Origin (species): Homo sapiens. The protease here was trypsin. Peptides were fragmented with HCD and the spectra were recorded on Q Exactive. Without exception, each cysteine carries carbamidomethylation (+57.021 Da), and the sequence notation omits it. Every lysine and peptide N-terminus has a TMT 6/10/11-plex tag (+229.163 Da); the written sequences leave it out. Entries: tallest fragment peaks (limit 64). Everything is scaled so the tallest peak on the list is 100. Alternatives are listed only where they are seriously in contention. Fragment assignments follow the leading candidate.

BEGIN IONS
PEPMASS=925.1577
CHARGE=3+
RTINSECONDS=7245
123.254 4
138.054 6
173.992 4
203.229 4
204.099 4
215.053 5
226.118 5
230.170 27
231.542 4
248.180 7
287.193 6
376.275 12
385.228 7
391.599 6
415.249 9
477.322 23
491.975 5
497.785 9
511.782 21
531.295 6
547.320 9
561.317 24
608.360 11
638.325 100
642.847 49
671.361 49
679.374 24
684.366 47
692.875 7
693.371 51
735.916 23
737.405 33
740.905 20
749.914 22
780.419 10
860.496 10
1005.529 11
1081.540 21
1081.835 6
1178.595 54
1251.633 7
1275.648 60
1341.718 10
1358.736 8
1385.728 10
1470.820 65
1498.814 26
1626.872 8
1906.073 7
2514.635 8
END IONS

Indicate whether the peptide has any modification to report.
No, none.

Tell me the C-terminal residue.
The residue is lysine (K).

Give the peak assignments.
226.118 = int QP, 230.170 = whole tag, 287.193 = b1, 376.275 = y1, 415.249 = b2, 477.322 = y2, 511.782 = b7(2+), 561.317 = b8(2+), 608.360 = y3, 638.325 = y9(2+), 642.847 = b9(2+), 684.366 = b10-H2O(2+), 693.371 = b10(2+), 737.405 = y4, 740.905 = b11-H2O(2+), 749.914 = b11(2+), 780.419 = b5-NH3, 1005.529 = b7-NH3, 1081.540 = y7, 1178.595 = y8, 1275.648 = y9, 1385.728 = b10, 1470.820 = a11, 1498.814 = b11

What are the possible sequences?
- GQPREPQVYTLPPSQEEMTK 0.99

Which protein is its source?
Immunoglobulin heavy constant gamma 4 (IGHG4, P01861), residues 221 to 240.

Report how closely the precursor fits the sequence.
Compared with the calculated m/z (925.1580), the error amounts to -0.3 ppm.